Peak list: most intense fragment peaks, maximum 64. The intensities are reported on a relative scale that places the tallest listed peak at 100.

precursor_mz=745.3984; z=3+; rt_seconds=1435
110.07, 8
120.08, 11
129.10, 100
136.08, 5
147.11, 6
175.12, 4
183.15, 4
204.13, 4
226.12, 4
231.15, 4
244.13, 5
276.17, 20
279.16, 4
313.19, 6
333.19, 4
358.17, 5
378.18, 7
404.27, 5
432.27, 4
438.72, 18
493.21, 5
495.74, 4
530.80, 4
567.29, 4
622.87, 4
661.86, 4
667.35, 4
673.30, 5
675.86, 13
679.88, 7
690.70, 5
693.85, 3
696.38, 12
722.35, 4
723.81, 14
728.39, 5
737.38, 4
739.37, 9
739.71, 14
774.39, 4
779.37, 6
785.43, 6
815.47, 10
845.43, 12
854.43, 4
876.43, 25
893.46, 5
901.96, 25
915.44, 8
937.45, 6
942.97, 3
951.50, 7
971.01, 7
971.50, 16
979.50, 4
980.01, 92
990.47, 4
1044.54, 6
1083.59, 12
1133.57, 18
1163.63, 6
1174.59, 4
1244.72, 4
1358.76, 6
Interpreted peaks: y1 +K at 147.11 | y2 +G at 204.13 | y4 +CA at 378.18 | y5 +D at 493.21 | y7 +TK at 722.35 | y8 +G at 779.37 | y9 +P at 876.43 | y9(2+) at 438.72 | y10 +N at 990.47 | y10(2+) at 495.74 | y12 +IA at 1174.59 | y14(2+) +PD at 693.85 | y16(2+) +FR at 845.43 | y17(2+) +L at 901.96 | y18(2+) +V at 951.50 | y19(2+) +G at 980.01 | y20(3+) +K at 696.38 | b2 +FK at 276.17 | b3 +G at 333.19 | b4 +V at 432.27 | b9(2+) at 530.80 | b11 +IA at 1244.72 | b11(2+) at 622.87 | b12 +N at 1358.76 | b12(2+) at 679.88 | b20(2+) at 1044.54 | y1-H2O at 129.10 | y17-NH3(2+) at 893.46 | y18-NH3(2+) at 942.97 | y19-H2O(2+) at 971.01 | b18-H2O(2+) at 971.50 | a4 at 404.27 | internal KD at 244.13 | F immonium at 120.08
Assignment: FKGVLFRPDIANPGTKDCAGK 99%
Mods: none; Monoisotopic mass: 2233.1678 Da; Precursor mass error: +2.5 ppm; Share of listed intensity explained: 69%; Protein's organism: Akkermansia muciniphila; Order not fixed by the main ion series: F6-R7, P8-D9, I10-A11, T15-K16, C18-A19

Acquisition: Sample: Akkermansia muciniphila ATCC BAA-835. Conditions of this sample: strain: MucT (ATCC BAA-835); material: cells; medium: basal medium; treatment: vehicle control; time: 21 h. Peptides were generated by digestion with trypsin. Peptides were fragmented with HCD and the spectra were recorded on Orbitrap Exploris 480.